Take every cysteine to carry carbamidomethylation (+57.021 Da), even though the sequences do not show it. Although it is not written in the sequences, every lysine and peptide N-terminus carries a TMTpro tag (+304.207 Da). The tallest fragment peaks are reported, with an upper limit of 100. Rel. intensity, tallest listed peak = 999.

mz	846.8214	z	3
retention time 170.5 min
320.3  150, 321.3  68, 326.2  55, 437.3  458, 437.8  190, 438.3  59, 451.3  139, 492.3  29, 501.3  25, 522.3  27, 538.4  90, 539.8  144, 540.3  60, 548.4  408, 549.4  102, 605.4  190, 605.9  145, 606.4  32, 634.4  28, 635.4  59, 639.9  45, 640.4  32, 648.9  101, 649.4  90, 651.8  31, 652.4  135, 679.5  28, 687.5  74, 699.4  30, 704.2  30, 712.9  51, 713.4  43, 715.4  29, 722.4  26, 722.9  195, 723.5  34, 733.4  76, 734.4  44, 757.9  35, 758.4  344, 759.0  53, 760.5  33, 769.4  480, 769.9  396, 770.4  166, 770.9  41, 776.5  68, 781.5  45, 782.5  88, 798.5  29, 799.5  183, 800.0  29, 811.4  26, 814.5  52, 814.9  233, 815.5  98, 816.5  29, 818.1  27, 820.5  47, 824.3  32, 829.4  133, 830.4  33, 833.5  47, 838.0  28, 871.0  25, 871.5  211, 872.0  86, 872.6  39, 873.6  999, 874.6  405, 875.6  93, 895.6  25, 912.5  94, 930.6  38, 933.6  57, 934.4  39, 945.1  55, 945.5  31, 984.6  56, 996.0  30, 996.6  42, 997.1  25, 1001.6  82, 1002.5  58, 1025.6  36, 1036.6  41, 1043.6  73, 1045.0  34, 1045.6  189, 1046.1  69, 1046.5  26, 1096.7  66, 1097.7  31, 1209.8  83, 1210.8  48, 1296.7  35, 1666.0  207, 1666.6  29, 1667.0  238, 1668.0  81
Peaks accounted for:
451.3,y1+
548.4,y2+
679.5,y3+
776.5,y4+
873.6,y5+
437.3,y5++
1001.6,y6+
733.4,b4+
933.6,b6+
1209.8,b8+
605.4,b8++
1296.7,b9+
648.9,b9++
769.4,b11++
1666.0,b12+
833.5,b12++
930.6,b14++
758.4,y4-H2O+
984.6,y6-NH3+
549.4,y2+ 13C
734.4,b4+ 13C
874.6,y5+ 13C
934.4,b6+ 13C
1002.5,y6+ 13C
1210.8,b8+ 13C
Peptide: DLSILSYLSQLQPPMPK (confidence 99%)
Chemical formula: C104[13C]14H194N22[15N]4O32S
Monoisotopic mass: 2537.4424 Da
Bond coverage: 10 of 16
Protein match: Polynucleotide 5'-hydroxyl-kinase NOL9 (NOL9, Q5SY16)
Location: 521-537
Taxon: Homo sapiens
Order not fixed by the main ion series: D1-I4, L5-S6, Y7-L8, Q10-L11

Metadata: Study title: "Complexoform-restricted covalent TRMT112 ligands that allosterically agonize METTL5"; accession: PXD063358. The sample comes from Homo sapiens. Chemical proteomic (activity-based protein profiling) study of bicyclopyrrolidine acrylamide stereoprobes to find proteins they engage stereoselectively in human cancer cells, leading to a TRMT112 ligand that acts only in the METTL5 complex. These runs are fractions of one TMT multiplex from protein-directed ABPP in Ramos cells pretreated with non-alkyne competitors or DMSO and then with stereomatched alkyne probes. Sample conditions: strain: Ramos; material: cells; extract: streptavidin enrichment of probe-labelled proteins (protein-directed ABPP); method: TMT multiplex, MS3, Orbitrap; multiplexed conditions: DMSO or competitors FWG-1A, FWG-1B, FWG-2A, FWG-2B (50 µM, 3 h) followed by alkyne probes FWG-3A, FWG-3B, FWG-4A, FWG-4B (10 µM, 1 h); fraction: 01. The enzyme used for digestion was trypsin. The peptide ions were fragmented by CID. Fragments were measured at unit resolution, so match them within 0.5 m/z.